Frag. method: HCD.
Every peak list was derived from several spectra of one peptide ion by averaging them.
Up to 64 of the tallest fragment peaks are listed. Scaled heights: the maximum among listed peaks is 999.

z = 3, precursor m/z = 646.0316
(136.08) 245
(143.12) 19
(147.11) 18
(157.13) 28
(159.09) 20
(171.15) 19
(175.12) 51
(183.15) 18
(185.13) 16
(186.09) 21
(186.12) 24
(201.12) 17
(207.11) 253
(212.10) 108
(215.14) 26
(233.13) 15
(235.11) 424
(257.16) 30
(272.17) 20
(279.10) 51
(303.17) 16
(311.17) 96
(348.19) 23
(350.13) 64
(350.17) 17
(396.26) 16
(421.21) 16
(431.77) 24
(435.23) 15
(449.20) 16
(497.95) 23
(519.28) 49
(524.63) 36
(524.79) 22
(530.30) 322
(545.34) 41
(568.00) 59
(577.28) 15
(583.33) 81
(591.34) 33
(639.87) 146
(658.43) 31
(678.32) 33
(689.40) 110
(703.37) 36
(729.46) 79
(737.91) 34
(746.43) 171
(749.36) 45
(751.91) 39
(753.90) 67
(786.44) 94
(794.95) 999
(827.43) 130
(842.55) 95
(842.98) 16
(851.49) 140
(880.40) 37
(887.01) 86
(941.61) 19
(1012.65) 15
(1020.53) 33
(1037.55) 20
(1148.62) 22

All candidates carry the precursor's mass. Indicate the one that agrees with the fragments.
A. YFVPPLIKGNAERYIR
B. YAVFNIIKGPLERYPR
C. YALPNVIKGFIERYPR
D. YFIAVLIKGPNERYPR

C fits best.

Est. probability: 99%
Assigned peaks:
136.08 imm. Y
157.13 int(AL-CO)
175.12 y1
185.13 int(AL)
186.12 int(KG)
207.11 a2
212.10 int(PN)
235.11 b2
272.17 y2
311.17 int(PNV)
348.19 b3
435.23 y3
519.28 y8++
530.30 y13+++
568.00 y14+++
583.33 y9++
591.34 y4
639.87 y10++
689.40 y11++
737.91 y12-NH3++
746.43 y12++
786.44 y13-NH3++
794.95 y13++
842.98 y14-NH3++
851.49 y14++
887.01 y15++
1020.53 y8-NH3
1037.55 y8
1148.62 y9-NH3